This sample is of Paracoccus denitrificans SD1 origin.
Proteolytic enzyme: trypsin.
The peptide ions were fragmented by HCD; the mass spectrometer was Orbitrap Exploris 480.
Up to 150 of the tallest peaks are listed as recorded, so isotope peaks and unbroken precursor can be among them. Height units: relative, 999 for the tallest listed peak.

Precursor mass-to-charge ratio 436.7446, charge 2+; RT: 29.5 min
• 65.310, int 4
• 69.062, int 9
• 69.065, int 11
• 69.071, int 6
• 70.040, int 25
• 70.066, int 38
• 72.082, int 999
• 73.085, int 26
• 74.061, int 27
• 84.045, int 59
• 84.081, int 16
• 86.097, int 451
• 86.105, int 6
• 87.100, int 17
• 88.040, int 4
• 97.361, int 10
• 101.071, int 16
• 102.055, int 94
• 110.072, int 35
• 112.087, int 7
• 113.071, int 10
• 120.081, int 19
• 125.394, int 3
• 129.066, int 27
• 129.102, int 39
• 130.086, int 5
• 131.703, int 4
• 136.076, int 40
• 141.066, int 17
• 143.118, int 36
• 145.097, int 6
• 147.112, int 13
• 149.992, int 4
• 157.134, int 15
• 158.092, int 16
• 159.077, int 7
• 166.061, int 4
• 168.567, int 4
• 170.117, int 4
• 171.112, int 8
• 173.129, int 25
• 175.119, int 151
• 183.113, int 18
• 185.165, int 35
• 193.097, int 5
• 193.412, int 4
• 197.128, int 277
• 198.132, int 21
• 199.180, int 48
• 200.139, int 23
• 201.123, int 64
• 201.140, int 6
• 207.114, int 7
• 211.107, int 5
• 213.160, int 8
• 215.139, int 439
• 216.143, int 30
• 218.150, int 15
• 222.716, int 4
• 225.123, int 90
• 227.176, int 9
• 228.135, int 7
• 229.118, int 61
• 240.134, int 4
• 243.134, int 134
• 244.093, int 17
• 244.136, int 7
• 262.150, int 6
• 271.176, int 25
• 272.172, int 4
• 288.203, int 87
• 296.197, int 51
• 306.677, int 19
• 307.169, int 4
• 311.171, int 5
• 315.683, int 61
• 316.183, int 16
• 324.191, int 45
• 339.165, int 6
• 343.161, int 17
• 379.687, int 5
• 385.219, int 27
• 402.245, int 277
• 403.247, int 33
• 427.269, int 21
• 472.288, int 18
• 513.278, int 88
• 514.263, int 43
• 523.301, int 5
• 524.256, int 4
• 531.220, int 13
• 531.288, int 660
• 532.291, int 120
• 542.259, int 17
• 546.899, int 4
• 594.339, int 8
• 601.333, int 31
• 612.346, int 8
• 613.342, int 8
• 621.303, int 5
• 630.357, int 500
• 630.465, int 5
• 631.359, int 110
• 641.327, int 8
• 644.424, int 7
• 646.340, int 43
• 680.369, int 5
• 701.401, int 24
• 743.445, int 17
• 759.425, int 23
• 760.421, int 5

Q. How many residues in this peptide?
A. The peptide has 7 residues.

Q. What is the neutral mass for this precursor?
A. 871.475 Da, obtained as 2 × (m/z − 1.00728).

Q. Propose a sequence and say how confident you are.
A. ELVENLR
Chance of being right: 0.99

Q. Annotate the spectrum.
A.
175.119	y1
288.203	y2
402.245	y3
531.288	y4
630.357	y5
315.683	y5++
743.445	y6
243.134	b2
158.092	y1-NH3
271.176	y2-NH3
385.219	y3-NH3
513.278	y4-H2O
514.263	y4-NH3
612.346	y5-H2O
306.677	y5-H2O++
307.169	y5-NH3++
225.123	b2-H2O
324.191	b3-H2O
102.055	a1
215.139	a2
185.165	int. LV-CO
200.139	int. NL-CO
201.123	int. VE-CO
211.107	int. VE-H2O
213.160	int. LV
228.135	int. NL
229.118	int. VE
244.093	int. EN
343.161	int. VEN
72.082	imm V
84.045	imm E-H2O
86.097	imm L/I
112.087	imm R-NH3
73.085	imm V 13C
87.100	imm L/I 13C
201.140	int. NL-CO 13C
216.143	a2 13C
244.136	b2 13C
316.183	y5++ 13C
403.247	y3 13C
532.291	y4 13C
631.359	y5 13C